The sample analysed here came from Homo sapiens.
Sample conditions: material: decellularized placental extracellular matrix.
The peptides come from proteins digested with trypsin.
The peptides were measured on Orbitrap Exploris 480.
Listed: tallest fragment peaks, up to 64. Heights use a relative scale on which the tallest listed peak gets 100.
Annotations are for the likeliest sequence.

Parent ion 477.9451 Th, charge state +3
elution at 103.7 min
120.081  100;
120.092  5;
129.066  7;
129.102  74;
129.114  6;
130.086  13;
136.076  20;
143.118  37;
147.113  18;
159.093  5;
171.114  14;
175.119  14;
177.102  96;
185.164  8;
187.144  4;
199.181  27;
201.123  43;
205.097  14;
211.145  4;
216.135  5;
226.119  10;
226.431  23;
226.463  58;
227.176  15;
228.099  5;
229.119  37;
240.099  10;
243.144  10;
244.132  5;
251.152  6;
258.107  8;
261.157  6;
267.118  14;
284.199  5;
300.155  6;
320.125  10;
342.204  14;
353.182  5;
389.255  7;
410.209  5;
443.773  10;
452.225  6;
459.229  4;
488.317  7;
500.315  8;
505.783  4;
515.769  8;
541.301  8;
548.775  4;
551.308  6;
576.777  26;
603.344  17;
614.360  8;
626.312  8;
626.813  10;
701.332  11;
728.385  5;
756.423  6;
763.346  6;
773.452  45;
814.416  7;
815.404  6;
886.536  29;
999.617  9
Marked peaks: 147.113 (y1) | 389.255 (y3) | 488.317 (y4) | 603.344 (y5) | 773.452 (y7) | 886.536 (y8) | 443.773 (y8^2) | 999.617 (y9) | 500.315 (y9^2) | 614.360 (y11^2) | 205.097 (b2) | 320.125 (b3) | 129.102 (y1-H2O) | 130.086 (y1-NH3) | 756.423 (y7-NH3) | 177.102 (a2) | 284.199 (internal-LLG) | 342.204 (internal-DIL) | 120.081 (imm. F)
Call: GFDILLGLDVNKK, probability 95%
Modified residues: none
Molecular formula: C66H110N16O19
Mass error: +0.1 ppm
Matched intensity: 48%
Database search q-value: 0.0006
Protein's organism: Homo sapiens
Observed mass: 1430.813 Da